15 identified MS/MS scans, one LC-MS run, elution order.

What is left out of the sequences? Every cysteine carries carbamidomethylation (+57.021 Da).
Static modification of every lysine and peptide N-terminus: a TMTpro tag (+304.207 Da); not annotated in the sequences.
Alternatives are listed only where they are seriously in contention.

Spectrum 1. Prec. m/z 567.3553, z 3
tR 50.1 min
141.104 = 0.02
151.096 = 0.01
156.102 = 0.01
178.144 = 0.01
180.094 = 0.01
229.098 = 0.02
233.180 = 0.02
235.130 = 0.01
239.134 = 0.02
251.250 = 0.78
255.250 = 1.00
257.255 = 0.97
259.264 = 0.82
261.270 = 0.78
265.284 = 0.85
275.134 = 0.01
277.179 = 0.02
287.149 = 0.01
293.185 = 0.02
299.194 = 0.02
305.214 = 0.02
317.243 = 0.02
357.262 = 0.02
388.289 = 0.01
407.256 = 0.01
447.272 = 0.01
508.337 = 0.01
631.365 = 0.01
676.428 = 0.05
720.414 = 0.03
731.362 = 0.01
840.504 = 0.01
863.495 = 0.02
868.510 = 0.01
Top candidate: AKSEPAGK - 0.90
Theoretical neutral mass: 1699.0450 Da
Intensity explained: 2%
Cleavages seen: 2 of 7
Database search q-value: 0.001
Order not shown by the fragments: A1-E4, P5-A6, G7-K8
Peak annotations:
ion	m/z
y4	676.43
whole tag	305.21
y2	508.34

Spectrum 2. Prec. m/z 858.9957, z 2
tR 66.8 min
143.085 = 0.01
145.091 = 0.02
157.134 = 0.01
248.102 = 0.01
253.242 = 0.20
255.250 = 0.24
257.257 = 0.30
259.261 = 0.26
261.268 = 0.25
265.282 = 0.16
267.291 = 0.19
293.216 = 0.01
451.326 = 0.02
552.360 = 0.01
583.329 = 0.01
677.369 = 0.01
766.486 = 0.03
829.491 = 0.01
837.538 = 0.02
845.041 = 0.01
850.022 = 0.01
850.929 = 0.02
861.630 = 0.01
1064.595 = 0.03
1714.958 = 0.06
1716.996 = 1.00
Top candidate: STSQTAAITTK - 0.90
Theoretical neutral mass: 1715.9915 Da
Intensity explained: 38%
Cleavages seen: 5 of 10
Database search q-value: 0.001
Order not shown by the fragments: S1-A6
Peak annotations:
ion	m/z
precursor	1717.00
y4	766.49
b8	1064.60
y5	837.54
y1	451.33
y2	552.36

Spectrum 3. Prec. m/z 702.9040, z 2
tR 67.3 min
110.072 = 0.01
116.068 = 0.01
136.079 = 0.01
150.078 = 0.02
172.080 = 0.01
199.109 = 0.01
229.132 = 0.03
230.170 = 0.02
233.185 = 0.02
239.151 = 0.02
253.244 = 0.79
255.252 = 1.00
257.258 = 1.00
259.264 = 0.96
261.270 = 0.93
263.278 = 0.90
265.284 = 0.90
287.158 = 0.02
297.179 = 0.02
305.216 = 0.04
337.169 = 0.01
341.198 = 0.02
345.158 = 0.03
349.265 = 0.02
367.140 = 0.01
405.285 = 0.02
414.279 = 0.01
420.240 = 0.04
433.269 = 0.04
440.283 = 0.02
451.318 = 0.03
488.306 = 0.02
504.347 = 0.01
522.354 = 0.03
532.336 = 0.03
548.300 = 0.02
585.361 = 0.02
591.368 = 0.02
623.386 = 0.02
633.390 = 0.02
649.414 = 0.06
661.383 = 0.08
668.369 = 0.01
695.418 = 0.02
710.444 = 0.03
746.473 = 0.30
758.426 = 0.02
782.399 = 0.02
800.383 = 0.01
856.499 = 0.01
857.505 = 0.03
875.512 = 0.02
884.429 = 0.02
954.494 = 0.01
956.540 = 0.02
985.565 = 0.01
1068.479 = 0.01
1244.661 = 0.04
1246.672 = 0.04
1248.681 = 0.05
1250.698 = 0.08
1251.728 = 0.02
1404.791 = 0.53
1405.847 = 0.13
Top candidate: DQFSTAK - 0.90
Theoretical neutral mass: 1403.7906 Da
Intensity explained: 9%
Cleavages seen: 6 of 6
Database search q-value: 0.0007
Order not shown by the fragments: none
Peak annotations:
ion	m/z
precursor	1404.79
whole tag	305.22
b1	420.24
y1	451.32
y5	857.51
y4	710.44
y2	522.35
b2	548.30
b4	782.40
y2-H2O	504.35
b6	954.49
y6	985.57

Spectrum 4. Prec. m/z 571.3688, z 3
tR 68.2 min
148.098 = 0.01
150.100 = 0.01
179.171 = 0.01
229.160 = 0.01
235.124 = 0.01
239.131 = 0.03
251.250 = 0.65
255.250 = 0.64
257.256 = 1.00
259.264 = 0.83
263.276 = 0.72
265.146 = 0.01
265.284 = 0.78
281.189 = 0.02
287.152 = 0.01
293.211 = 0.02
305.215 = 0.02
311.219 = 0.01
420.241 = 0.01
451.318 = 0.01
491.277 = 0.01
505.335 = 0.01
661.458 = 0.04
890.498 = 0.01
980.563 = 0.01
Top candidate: DAGKAPLK - 0.90
Theoretical neutral mass: 1711.0814 Da
Intensity explained: 2%
Cleavages seen: 4 of 7
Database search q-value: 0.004
Order not shown by the fragments: G3-A5, P6-L7
Peak annotations:
ion	m/z
y3	661.46
whole tag	305.22
y1	451.32
b1	420.24
b2	491.28

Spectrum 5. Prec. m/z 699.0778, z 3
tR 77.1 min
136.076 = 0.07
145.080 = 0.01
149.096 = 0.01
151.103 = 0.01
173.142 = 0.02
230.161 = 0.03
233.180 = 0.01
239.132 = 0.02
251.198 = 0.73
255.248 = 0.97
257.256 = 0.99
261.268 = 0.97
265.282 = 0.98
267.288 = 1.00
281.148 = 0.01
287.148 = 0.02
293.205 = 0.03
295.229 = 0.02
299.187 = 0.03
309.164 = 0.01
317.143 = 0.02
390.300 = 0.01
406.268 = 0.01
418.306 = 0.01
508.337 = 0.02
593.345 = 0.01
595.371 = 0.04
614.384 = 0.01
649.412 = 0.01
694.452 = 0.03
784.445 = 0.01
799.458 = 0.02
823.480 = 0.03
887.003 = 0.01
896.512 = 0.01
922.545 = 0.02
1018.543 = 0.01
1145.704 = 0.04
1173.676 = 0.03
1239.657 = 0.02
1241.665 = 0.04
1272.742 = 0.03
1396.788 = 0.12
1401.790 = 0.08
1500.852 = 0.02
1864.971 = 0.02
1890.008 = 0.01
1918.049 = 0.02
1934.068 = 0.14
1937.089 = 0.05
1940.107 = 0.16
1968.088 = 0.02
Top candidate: TKDGYVEVSGK - 0.90
Theoretical neutral mass: 2094.2143 Da
Intensity explained: 6%
Cleavages seen: 6 of 10
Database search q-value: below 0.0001
Source protein: Heat shock protein beta-8 (Hspb8, G3GU64)
Order not shown by the fragments: K2-Y5, G10-K11
Peak annotations:
ion	m/z
b7	1401.79
Imm-Y	136.08
y3	595.37
b5	1173.68
y5	823.48
b6	1272.74
y4	694.45
y2	508.34
y6	922.55
b8	1500.85
y9-H2O	1239.66
b1	406.27

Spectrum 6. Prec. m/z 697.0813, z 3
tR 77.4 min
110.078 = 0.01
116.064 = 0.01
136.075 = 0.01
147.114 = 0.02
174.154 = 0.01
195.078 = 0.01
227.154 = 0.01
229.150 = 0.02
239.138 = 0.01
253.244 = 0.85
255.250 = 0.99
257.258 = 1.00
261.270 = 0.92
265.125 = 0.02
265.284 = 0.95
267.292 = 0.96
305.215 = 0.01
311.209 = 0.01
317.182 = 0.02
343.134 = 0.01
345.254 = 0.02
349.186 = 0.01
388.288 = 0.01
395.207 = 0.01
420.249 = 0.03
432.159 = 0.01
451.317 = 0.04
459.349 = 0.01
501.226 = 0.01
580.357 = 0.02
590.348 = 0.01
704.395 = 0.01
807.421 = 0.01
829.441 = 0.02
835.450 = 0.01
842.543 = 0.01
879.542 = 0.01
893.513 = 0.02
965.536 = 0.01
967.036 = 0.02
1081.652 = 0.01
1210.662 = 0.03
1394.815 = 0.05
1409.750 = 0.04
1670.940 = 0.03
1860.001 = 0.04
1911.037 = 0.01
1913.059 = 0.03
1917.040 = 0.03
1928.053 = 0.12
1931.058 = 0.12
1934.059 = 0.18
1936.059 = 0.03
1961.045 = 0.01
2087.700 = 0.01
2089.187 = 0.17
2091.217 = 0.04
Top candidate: DKQTESLVEK - 0.90
Theoretical neutral mass: 2088.2248 Da
Intensity explained: 2%
Cleavages seen: 5 of 9
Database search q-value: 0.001
Source protein: Condensin complex subunit 1 (Ncapd2, A0A9J7GFE8)
Order not shown by the fragments: K2-T4, S6-V8
Peak annotations:
ion	m/z
y1	451.32
b1	420.25
b5	1210.66
y2	580.36
y5	879.54
whole tag	305.22
b4	1081.65

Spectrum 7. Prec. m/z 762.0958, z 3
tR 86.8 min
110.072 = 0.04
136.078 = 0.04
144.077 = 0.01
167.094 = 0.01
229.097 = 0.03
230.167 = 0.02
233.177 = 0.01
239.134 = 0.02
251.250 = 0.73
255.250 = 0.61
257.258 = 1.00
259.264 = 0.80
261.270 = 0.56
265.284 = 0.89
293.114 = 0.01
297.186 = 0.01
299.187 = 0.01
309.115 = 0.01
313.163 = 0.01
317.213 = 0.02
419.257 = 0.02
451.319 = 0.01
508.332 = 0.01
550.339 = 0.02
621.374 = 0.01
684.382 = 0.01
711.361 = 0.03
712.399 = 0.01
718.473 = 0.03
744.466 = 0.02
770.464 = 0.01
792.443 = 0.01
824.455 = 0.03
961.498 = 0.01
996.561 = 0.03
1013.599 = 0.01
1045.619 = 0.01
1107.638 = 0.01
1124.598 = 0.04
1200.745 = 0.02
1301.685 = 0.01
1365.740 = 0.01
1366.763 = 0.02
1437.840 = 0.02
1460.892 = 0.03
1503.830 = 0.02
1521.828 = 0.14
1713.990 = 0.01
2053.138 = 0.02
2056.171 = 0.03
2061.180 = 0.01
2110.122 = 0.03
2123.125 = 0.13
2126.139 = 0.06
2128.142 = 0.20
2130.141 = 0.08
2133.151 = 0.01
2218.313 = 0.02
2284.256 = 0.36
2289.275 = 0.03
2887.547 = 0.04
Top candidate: NYELMESEKTK - 0.90
Theoretical neutral mass: 2283.2602 Da
Intensity explained: 7%
Cleavages seen: 4 of 10
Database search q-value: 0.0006
Source protein: Erlin (Erlin2, G3H1G8)
Order not shown by the fragments: Y2-E3, L4-E6, S7-T10
Peak annotations:
ion	m/z
precursor	2284.26
Imm-Y	136.08
b3	711.36
y5	1200.75
b1	419.26
y1	451.32

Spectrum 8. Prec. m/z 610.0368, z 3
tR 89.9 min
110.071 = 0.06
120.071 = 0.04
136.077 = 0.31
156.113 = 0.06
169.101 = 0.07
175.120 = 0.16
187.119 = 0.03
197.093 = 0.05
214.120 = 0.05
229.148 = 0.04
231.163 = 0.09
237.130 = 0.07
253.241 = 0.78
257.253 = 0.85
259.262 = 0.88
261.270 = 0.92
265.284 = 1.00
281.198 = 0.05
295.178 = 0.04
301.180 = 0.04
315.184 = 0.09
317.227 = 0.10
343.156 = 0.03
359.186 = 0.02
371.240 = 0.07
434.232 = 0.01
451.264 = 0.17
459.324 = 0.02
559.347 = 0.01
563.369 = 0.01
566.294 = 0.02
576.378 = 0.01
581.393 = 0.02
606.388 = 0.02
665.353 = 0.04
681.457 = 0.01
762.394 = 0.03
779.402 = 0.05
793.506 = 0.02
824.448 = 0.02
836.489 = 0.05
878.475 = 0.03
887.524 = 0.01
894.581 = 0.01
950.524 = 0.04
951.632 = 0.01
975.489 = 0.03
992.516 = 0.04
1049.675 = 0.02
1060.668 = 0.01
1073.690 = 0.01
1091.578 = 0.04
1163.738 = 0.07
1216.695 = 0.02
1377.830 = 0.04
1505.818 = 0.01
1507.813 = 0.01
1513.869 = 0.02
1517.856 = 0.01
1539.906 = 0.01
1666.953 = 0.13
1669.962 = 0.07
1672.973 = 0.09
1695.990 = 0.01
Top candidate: KVNVNVDYIR - 0.90
Theoretical neutral mass: 1827.0864 Da
Intensity explained: 14%
Cleavages seen: 8 of 9
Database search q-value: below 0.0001
Order not shown by the fragments: Y8-I9
Peak annotations:
ion	m/z
Imm-Y	136.08
y3	451.26
y1	175.12
b5	1163.74
y6	779.40
y8	992.52
y9	1091.58
b7	1377.83
y5	665.35
y8-NH3	975.49
y7	878.48
y4	566.29
y3-NH3	434.23

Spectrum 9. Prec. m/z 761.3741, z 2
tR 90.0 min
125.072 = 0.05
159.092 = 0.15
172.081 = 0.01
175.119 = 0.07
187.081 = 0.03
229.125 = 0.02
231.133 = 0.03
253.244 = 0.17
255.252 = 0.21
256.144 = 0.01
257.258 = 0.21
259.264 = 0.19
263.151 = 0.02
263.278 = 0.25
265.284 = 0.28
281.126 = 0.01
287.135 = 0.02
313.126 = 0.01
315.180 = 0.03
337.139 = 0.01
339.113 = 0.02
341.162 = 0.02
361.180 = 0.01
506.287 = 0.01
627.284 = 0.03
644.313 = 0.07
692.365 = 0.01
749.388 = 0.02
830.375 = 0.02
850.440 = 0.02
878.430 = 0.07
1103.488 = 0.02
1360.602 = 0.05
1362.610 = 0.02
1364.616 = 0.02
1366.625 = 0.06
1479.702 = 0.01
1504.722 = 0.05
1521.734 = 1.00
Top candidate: NSWGEPWGER - 0.99
Theoretical neutral mass: 1520.7333 Da
Intensity explained: 46%
Cleavages seen: 7 of 9
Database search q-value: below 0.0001
Source protein: Cathepsin Z (ctsz, Q9EPP7)
Order not shown by the fragments: P6-W7, G8-E9
Peak annotations:
ion	m/z
precursor	1521.73
Imm-W	159.09
y5	644.31
b5	878.43
y1	175.12
y5-NH3	627.28
y9	1103.49
y2-NH3	287.14
b4	749.39
y7	830.38
a5	850.44
b3	692.37
b2	506.29
y3	361.18

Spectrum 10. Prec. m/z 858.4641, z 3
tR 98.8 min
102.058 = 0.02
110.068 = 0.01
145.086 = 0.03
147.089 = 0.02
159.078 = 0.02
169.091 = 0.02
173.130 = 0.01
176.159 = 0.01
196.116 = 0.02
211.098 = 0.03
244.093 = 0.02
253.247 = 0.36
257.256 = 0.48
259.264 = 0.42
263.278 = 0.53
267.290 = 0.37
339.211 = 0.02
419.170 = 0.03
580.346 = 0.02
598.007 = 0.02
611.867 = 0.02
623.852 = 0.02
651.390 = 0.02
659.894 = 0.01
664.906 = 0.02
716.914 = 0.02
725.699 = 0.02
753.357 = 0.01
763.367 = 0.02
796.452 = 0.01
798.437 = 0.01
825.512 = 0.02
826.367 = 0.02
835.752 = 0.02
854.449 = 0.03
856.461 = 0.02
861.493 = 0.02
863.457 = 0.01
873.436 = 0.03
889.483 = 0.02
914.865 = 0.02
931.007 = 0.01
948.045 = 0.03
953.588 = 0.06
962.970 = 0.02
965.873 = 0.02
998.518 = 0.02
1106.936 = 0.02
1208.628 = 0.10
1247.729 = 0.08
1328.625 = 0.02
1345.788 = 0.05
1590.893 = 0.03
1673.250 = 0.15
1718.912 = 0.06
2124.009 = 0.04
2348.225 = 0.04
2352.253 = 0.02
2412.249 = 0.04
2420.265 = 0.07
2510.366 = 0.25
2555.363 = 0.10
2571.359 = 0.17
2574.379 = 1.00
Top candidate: KTDFFVGGEEGM(ox)AEK - 0.90
Theoretical neutral mass: 2572.3665 Da
Intensity explained: 5%
Cleavages seen: 5 of 14
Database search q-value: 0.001
Order not shown by the fragments: K1-D3, V6-E10, A13-K15
Peak annotations:
ion	m/z
b5	1247.73
b10	1718.91
b3	953.59
y3	651.39
b6-H2O²⁺	664.91
y4	798.44

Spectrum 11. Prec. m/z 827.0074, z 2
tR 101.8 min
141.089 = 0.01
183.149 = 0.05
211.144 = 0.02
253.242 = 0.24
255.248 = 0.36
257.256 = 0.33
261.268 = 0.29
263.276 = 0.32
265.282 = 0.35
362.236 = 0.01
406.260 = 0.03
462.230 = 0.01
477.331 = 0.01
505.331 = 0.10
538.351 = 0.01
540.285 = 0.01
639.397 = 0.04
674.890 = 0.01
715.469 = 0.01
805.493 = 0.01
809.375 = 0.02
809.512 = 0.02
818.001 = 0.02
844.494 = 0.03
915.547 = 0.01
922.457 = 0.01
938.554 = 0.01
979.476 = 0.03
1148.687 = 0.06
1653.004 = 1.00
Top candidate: TVPIEAVTSK - 0.90
Theoretical neutral mass: 1652.0006 Da
Intensity explained: 40%
Cleavages seen: 7 of 9
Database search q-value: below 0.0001
Source protein: Src substrate cortactin (Cttn, G3HQ69)
Order not shown by the fragments: P3-I4, S9-K10
Peak annotations:
ion	m/z
precursor	1653.00
b2	505.33
y8	1148.69
y3	639.40
b5	844.49
b1	406.26
y5	809.51
precursor-H2O²⁺	818.00
b4	715.47
b6	915.55
a2	477.33
y6	938.55
y2	538.35

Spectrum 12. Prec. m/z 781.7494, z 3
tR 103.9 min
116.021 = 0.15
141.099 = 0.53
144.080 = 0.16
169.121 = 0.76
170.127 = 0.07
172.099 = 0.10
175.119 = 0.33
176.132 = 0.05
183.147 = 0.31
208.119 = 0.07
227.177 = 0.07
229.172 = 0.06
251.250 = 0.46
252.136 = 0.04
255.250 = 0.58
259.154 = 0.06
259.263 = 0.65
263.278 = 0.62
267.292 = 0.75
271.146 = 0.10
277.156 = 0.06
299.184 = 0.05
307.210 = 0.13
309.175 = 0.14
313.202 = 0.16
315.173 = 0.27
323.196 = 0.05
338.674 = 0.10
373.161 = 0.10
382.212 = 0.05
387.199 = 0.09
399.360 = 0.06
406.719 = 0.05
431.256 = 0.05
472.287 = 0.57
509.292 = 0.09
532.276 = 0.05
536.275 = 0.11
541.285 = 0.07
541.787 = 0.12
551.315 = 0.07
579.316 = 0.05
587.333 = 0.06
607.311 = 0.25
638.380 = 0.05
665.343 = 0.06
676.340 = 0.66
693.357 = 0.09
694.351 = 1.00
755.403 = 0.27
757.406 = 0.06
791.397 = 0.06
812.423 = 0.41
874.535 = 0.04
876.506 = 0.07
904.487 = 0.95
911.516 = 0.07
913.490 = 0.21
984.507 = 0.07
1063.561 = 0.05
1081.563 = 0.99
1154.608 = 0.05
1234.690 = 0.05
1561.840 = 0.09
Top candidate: ACASPLLSSAPATGPADPVTR - 0.99
Theoretical neutral mass: 2342.2225 Da
Intensity explained: 43%
Cleavages seen: 11 of 20
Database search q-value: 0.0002
Order not shown by the fragments: A1-C2, L7-A10, A12-T13, P15-D17, P18-T20
Peak annotations:
ion	m/z
b4	694.35
y11	1081.56
b6	904.49
b4-H2O	676.34
y4	472.29
y8	812.42
y1	175.12
y7	755.40
b3	607.31
b2	536.28
y11²⁺	541.29
int(LL)	227.18
y10	984.51
b5	791.40
y11-H2O	1063.56
y11-H2O²⁺	532.28
y8²⁺	406.72
a3	579.32

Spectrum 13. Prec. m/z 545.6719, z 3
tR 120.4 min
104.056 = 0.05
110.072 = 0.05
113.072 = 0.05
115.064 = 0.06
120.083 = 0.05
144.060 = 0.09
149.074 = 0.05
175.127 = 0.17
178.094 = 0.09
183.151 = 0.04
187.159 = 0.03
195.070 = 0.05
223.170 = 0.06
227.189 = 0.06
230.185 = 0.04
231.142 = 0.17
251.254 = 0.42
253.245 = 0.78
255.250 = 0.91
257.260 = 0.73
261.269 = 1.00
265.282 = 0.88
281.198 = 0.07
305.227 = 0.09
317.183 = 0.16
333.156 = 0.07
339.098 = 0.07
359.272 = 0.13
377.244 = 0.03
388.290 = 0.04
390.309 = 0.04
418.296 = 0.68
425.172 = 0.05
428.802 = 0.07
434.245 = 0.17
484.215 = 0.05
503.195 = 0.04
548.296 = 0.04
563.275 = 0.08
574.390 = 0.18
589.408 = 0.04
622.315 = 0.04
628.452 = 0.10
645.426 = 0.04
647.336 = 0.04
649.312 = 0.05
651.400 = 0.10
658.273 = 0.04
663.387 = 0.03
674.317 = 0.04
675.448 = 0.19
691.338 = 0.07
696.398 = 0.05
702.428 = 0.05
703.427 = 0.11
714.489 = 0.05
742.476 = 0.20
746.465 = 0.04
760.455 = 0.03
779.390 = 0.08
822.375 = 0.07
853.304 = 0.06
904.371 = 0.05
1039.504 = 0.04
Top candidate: LPLNIEEAK - 0.85 / something unlisted - 0.15
Theoretical neutral mass: 1633.9900 Da
Intensity explained: 11%
Cleavages seen: 3 of 8
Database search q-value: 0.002
Source protein: Apoptotic protease-activating factor 1 (LOC100758500, A0A8C2MMH6)
Order not shown by the fragments: P2-N4, I5-E6, E7-K9
Peak annotations:
ion	m/z
b1	418.30
b4	742.48
y3	651.40
a1	390.31
Probable second peptide in the scan: LVGEIMQETGTR, 3+, precursor 546.63. Ions: y5 563.28, b3 574.39, y6 691.34, b4 703.43, y7 822.38

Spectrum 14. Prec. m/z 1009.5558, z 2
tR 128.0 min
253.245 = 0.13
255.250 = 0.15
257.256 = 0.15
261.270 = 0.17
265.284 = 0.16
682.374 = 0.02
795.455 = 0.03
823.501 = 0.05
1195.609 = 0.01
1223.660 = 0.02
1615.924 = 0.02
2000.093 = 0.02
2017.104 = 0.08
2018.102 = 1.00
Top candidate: TEFIPSTDPFQK - 0.90
Theoretical neutral mass: 2017.1017 Da
Intensity explained: 57%
Cleavages seen: 3 of 11
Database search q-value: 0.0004
Source protein: Coiled-coil domain containing 134 (Ccdc134, A0A8C2MJE0)
Order not shown by the fragments: T1-F3, P5-D8, P9-K12
Peak annotations:
ion	m/z
precursor	2018.10
y4	823.50
b4	795.46
b3	682.37
y8	1223.66
b8	1195.61

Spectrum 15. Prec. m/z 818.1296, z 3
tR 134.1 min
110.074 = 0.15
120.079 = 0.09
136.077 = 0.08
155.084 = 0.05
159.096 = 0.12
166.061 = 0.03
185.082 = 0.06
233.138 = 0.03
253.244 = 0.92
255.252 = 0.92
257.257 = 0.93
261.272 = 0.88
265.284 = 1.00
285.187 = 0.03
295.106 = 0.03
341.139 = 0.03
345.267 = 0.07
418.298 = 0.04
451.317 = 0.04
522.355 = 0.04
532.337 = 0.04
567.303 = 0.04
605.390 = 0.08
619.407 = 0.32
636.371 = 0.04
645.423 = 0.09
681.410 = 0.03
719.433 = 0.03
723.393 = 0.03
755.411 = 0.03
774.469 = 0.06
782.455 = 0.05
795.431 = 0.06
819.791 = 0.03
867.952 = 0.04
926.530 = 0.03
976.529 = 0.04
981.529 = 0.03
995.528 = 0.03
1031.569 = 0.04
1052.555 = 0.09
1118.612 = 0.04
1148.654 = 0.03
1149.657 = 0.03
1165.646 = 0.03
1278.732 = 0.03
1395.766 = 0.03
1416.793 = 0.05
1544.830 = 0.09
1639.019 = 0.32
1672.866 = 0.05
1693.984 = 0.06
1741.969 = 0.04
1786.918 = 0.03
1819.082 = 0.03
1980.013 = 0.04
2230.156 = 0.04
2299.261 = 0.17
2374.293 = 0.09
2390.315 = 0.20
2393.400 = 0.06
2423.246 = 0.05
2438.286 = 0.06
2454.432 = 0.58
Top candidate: QVIEEQSGPYIWVPAK - 0.90
Theoretical neutral mass: 2451.3659 Da
Intensity explained: 8%
Cleavages seen: 8 of 15
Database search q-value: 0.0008
Order not shown by the fragments: Q1-V2, E5-Q6, G8-V13
Peak annotations:
ion	m/z
y3	619.41
b3	645.42
Imm-Y	136.08
b4	774.47
y1	451.32
y2	522.36
b6	1031.57
b2	532.34
b7	1118.61
Probable second peptide in the scan: DFIDSLGLLHEQNM(ox)AK, 3+, precursor 819.11. Ions: b6 995.53, b7 1052.56, b11 1544.83, b13 1786.92

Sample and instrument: Organism: Cricetulus griseus. The sample: run type: fraction series; strain: CHO-K1 GS; material: cells; extract: tryptic peptides, high pH reversed-phase fraction; fraction: fraction 3. Digested with trypsin. Recorded on timsTOF Pro.